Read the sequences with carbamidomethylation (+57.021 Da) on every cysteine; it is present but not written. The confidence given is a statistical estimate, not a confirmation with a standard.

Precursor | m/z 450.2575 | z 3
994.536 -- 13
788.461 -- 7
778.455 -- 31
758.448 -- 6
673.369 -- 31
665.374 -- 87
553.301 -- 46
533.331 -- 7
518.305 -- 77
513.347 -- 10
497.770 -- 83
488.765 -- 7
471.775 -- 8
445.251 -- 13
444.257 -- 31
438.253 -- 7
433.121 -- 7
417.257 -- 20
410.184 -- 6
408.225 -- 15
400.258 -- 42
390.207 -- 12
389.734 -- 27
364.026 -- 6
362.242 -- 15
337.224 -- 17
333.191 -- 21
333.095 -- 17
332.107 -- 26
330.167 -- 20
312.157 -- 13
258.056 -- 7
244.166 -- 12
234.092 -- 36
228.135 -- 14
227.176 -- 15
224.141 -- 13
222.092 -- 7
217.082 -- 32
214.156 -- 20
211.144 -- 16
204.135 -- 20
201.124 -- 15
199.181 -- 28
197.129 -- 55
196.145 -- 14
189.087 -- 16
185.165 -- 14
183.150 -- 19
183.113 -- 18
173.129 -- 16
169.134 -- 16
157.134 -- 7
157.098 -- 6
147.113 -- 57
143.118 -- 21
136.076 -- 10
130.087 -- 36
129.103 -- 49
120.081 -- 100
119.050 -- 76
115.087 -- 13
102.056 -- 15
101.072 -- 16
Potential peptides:
1. QLISELFTNRK, 50%
2. QLLSELFTNRK, 50%
Assigned peaks, assuming the first:
- 120.08: Imm-F
- 665.37: y5
- 497.77: y8++
- 518.31: y4
- 147.11: y1
- 129.10: y1-H2O
- 553.30: b5-H2O
- 130.09: y1-NH3
- 217.08: SE internal
- 778.46: y6
- 444.26: parent-H2O+++
- 199.18: LI-CO internal
- 389.73: y6++
- 333.19: y5++
- 417.26: y3
- 330.17: ISE internal
- 214.16: a2
- 183.11: IS-H2O internal
- 337.22: b3-H2O
- 189.09: SE-CO internal
- 101.07: a1
- 173.13: IS-CO internal
- 102.06: Imm-E
- 201.12: IS internal
- 227.18: LI internal
- 445.25: y7-H2O++
- 312.16: ISE-H2O internal
- 224.14: b2-H2O
- 994.54: y8
- 488.77: y8-H2O++

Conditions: Organism(s): Homo sapiens. The sample: method: Q Exactive, LC-MS/MS. Fragmentation type: HCD.